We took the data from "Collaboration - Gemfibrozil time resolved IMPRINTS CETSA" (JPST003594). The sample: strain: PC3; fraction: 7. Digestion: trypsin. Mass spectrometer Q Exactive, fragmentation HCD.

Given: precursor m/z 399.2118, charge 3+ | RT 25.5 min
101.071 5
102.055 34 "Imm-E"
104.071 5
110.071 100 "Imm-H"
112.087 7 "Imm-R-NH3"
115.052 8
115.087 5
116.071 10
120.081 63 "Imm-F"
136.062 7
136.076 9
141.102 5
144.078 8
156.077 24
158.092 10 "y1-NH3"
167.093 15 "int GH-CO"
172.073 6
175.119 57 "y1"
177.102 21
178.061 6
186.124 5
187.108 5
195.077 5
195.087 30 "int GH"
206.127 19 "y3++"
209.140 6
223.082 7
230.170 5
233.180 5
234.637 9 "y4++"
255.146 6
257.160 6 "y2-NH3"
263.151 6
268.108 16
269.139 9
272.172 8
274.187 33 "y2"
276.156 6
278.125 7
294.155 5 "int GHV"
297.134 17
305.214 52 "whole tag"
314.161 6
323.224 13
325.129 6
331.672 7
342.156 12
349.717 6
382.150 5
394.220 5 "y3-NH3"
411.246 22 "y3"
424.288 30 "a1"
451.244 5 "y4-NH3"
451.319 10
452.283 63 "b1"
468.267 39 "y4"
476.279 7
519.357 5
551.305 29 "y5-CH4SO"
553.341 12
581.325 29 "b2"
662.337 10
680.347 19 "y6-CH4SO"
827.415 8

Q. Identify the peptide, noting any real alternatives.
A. (tmtpro)-FEM(ox)GHVR, 99%

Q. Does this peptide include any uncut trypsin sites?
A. Missed sites: 0.